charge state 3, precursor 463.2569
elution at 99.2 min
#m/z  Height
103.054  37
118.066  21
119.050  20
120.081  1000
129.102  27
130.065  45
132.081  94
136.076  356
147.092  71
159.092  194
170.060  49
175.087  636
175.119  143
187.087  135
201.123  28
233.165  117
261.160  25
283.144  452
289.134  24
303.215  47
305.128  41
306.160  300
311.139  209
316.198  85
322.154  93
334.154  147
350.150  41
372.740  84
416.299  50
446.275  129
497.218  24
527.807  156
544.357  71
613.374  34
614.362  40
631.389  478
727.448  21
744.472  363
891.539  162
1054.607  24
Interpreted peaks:
120.08	immonium F
631.39	y5
283.14	int YF-CO
744.47	y6
136.08	immonium Y
306.16	a2
311.14	int YF
159.09	immonium W
891.54	y7
527.81	y8^2
334.15	b2
175.12	y1
446.28	y7^2
233.17	int FI-CO
322.15	int WY-CO
316.20	y5^2
372.74	y6^2
544.36	y4
416.30	y3
303.22	y2
350.15	int WY
614.36	y5-NH3
613.37	y5-H2O
201.12	int IS
261.16	int FI
1054.61	y8
497.22	b3
727.45	y6-NH3
Putative peptide: FWYFISQLKR
Estimated probability: 99%
PTMs: none; Monoisotopic mass: 1386.7448 Da; Explained intensity: 80%; Bonds covered: 8 of 9; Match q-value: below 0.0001; Source protein: 60S ribosomal protein L18a (NEMVEDRAFT_v1g163400, A7RW50); Species: Nematostella vectensis; Order not fixed by the main ion series: F1-W2

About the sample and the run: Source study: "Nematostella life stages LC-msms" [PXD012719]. The origin of the sample is Nematostella vectensis. Proteins were digested with trypsin. Precursors were fragmented using HCD; instrument: Q Exactive.